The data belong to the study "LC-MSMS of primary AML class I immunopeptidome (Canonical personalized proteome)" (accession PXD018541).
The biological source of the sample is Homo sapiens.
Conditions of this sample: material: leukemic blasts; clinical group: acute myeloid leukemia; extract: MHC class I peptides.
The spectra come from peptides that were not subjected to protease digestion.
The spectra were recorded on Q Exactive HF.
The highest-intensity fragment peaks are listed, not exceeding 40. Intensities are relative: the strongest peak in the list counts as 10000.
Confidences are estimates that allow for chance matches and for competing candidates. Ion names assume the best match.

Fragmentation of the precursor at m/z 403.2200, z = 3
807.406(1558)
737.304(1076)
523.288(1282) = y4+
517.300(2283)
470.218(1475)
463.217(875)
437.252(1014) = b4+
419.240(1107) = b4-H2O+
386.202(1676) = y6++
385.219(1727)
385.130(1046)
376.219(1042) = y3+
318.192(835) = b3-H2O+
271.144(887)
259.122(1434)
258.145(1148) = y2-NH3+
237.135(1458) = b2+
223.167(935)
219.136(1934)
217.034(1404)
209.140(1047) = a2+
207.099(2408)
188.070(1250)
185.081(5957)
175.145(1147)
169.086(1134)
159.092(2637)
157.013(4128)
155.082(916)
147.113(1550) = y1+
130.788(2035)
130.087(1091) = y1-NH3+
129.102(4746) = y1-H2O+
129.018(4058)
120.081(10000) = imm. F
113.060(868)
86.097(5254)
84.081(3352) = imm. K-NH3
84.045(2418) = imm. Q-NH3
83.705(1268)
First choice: HVVTFTFTQK
Estimated probability: 99%
Modified residues: none | Theoretical neutral mass: 1206.6397 Da | Precursor mass error: -1.3 ppm | Residues whose order the peaks leave open: H1-V2, V3-T4, F5-T6, T8-Q9